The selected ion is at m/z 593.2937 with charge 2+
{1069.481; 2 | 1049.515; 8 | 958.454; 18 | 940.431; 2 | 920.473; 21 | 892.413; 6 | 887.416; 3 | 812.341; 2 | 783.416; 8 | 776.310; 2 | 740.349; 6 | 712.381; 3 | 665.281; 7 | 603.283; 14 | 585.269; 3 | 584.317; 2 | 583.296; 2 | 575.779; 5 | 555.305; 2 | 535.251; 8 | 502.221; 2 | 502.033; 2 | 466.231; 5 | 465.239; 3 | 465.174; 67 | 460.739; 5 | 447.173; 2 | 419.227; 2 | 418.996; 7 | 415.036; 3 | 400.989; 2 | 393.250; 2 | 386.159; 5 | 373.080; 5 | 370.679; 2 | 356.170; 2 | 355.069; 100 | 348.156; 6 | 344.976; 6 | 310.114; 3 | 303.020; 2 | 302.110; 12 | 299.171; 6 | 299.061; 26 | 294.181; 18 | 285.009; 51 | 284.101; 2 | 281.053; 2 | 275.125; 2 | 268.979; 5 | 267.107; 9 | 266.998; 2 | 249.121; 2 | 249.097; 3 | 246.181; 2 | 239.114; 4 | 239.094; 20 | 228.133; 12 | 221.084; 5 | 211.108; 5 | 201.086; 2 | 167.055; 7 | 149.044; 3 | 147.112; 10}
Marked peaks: 147.11 y1, 294.18 y2, 466.23 y4, 603.28 y5, 740.35 y6, 370.68 y6(2+), 887.42 y7, 958.45 y8, 228.13 b2, 299.17 b3, 583.30 b5, 892.41 b8, 585.27 y5-H2O, 940.43 y8-H2O, 1069.48 y9-NH3, 535.25 y9-NH3(2+), 211.11 b2-NH3, 555.31 a5, 310.11 HGD internal, 356.17 AFH internal, 447.17 HHGD internal
Hits: {"VQAFHHGDFK": "99%"}
Modified residues: none | Elemental formula: C55H76N16O14 | Calculated monoisotopic mass: 1184.5727 Da | Error: +0.1 ppm | Explained intensity: 23% | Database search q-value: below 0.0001 | Source protein: Alkyl hydroperoxide reductase C (B9G79_06685, A0A1Z3N751) | Protein positions: 14-23 | Taxon: Bdellovibrio bacteriovorus

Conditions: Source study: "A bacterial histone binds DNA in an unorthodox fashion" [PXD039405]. Conditions of this sample: organism: Bdellovibrio bacteriovorus; material: cells; extract: whole cell extract; method: Q Exactive, HCD, 120 min gradient. Proteolysis: trypsin. The experiment used HCD for fragmentation.